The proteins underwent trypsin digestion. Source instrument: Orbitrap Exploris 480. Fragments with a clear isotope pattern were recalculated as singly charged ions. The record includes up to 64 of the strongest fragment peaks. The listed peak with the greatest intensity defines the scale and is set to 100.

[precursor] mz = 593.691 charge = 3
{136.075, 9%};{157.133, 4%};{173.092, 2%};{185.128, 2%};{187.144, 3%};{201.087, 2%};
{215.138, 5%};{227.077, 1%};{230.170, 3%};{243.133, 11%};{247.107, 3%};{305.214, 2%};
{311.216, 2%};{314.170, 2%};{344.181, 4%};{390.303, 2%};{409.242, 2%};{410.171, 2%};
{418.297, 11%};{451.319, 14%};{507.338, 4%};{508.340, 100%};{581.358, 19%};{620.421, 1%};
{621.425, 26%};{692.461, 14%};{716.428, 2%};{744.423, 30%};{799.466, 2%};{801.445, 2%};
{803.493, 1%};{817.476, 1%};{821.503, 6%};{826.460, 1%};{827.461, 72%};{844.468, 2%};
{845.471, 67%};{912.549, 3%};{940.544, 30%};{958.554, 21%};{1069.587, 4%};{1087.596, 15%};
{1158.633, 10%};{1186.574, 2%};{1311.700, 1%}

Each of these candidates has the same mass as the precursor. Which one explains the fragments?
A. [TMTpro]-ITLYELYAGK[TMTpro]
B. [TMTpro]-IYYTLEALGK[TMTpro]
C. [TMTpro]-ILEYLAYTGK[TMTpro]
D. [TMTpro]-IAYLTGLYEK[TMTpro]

Choice B, [TMTpro]-IYYTLEALGK[TMTpro]. Totals of matched b and y ions: 3 for A, 13 for B, 3 for C and 2 for D.

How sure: confident, 99%
Peak identities: y2 at 508.34; b4-H2O at 827.46; b4 at 845.47; b3 at 744.42; b5-H2O at 940.54; y3 at 621.43; b5 at 958.55; b2 at 581.36; b6 at 1087.60; y4 at 692.46; y1 at 451.32; b1 at 418.30; int LE at 243.13; b7 at 1158.63; immonium Y at 136.08; y5 at 821.50; int TL at 215.14; b6-H2O at 1069.59; int TLE at 344.18; int AL-CO at 157.13; int TL-CO at 187.14; int EA at 201.09; cleaved tag at 305.21; int LEA at 314.17; y3++ at 311.22; a3 at 716.43; a1 at 390.30; int AL at 185.13; int EA-CO at 173.09; y5-H2O at 803.49; a4 at 817.48